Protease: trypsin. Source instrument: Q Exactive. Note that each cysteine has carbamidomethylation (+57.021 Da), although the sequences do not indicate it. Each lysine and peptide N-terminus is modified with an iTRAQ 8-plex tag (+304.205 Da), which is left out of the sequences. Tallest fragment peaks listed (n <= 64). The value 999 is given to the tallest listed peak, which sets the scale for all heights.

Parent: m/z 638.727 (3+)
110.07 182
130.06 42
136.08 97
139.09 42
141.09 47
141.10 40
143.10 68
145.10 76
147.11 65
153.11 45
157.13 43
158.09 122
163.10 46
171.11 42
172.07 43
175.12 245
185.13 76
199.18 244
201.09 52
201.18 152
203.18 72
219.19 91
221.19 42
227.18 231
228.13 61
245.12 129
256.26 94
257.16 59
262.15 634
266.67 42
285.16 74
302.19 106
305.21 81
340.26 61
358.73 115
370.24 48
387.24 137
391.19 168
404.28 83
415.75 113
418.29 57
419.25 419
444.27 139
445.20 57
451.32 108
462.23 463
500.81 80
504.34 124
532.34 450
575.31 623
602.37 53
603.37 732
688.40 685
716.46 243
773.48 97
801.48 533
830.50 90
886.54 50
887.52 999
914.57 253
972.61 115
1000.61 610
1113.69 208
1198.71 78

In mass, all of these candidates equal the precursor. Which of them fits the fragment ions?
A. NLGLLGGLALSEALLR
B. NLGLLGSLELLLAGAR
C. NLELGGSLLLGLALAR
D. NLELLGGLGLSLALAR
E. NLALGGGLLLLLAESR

Answer: E
The number of matched b and y ions is 6 for A, 3 for B, 3 for C, 3 for D and 18 for E.

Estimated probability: 0.99
Annotated peaks: int(LA-CO) at 157.13; y(1)-NH3 at 158.09; int(LG) at 171.11; int(GGG) at 172.07; y(1) at 175.12; int(LA) at 185.13; int(LL-CO) at 199.18; int(AE) at 201.09; int(LL) at 227.18; int(LGG) at 228.13; y(2)-NH3 at 245.12; y(2) at 262.15; int(LGGG) at 285.16; cleaved tag at 305.21; int(LLL) at 340.26; y(3) at 391.19; b(1) at 419.25; y(4)-NH3 at 445.20; y(4) at 462.23; a(2) at 504.34; b(2) at 532.34; y(5) at 575.31; b(3) at 603.37; y(6) at 688.40; b(4) at 716.46; b(5) at 773.48; y(7) at 801.48; b(6) at 830.50; b(7) at 887.52; y(8) at 914.57; a(8) at 972.61; b(8) at 1000.61; b(9) at 1113.69; y(12) at 1198.71